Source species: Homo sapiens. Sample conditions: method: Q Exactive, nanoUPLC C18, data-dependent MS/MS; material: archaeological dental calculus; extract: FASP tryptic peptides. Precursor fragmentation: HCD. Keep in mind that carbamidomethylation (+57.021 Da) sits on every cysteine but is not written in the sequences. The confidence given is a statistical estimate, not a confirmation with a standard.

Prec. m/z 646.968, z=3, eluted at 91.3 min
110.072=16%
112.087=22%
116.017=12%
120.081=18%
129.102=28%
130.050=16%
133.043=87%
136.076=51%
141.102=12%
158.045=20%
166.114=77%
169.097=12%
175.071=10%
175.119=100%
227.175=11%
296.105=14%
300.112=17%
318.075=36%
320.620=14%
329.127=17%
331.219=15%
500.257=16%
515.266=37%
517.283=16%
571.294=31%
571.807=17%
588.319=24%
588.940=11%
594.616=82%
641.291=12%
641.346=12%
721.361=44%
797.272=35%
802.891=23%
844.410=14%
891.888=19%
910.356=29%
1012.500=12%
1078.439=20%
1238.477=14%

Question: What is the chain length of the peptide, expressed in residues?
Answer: 15 amino acid residues.

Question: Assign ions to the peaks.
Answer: 175.119 = y1 +R | 331.219 = y2 +R | 166.114 = y2 2+ | 517.283 = y4 +GE | 588.319 = y5 +A | 515.266 = y9 2+ | 571.807 = y10 2+ +I | 594.616 = y14 3+ | 158.045 = b1 +[Acetyl]-D | 318.075 = b2 +C | 797.272 = b5 +YCR | 910.356 = b6 +I | 1078.439 = b8 +PA | 1238.477 = b9 +C | 500.257 = y4-NH3 | 571.294 = y5-NH3 | 844.410 = y7-NH3 | 1012.500 = y9-NH3 | 641.346 = y11-NH3 2+ | 721.361 = y12-NH3 2+ | 802.891 = y13-NH3 2+ | 130.050 = a1 | 641.291 = precursor-NH3 3+ | 141.102 = int. PA-CO | 169.097 = int. PA | 329.127 = int. PAC | 112.087 = imm(R-NH3) | 133.043 = imm(C(cam)) | 136.076 = imm(Y)

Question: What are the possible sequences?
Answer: [Acetyl]-DCYCRIPACIAGERR - 99%